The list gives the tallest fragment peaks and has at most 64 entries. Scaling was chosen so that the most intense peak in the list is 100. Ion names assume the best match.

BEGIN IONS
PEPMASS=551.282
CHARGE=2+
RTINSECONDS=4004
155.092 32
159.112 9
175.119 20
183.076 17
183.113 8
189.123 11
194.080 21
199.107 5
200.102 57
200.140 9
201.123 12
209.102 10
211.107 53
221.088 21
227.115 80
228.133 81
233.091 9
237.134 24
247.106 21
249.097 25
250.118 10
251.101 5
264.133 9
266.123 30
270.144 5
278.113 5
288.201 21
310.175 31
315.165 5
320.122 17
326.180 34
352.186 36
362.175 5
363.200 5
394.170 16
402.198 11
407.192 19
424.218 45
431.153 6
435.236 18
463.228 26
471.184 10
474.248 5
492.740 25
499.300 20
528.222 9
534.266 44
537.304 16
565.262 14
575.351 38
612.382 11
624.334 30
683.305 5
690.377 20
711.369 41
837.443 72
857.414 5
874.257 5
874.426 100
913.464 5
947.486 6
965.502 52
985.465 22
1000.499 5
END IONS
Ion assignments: y2+ +YK (310.175) | y3+ +N (424.218) | y4+ +L (537.304) | y5+ +S (624.334) | y6+ +S (711.369) | y7+ +Y (874.426) | b2+ +VQ (228.133) | b5+ +YSS (565.262) | y3-NH3+ (407.192) | y8-NH3+ (985.465) | y8-H2O++ (492.740) | b2-NH3+ (211.107) | a2+ (200.140) | a3+ (363.200) | internal SLN (315.165) | internal SSLN (402.198)
Peptide call: VQYSSLNYK
Conf.: high, 99%
Lower-ranked matches: none close
Modified residues: none
Calculated monoisotopic mass: 1100.5502 Da
Bond coverage: 6 of 8
Neutral mass: 1100.549 Da
Probable second peptide in the scan: HQFDIVSTR, charge 2, m/z 551.78; its peaks: y1+ (175.119) | b2+ (266.123) | b4+ (528.222) | y5+ (575.351) | y6+ (690.377) | y7+ (837.443) | y8+ (965.502)

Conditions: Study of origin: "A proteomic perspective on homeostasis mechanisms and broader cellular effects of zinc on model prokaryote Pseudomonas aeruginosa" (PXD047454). Sample species: Pseudomonas aeruginosa PAO1. Recorded for this sample: material: cells; medium: M9 minimal medium; time: 16 h (mid-log phase). Proteolysis: trypsin. What were the spectra measured on? Q Exactive.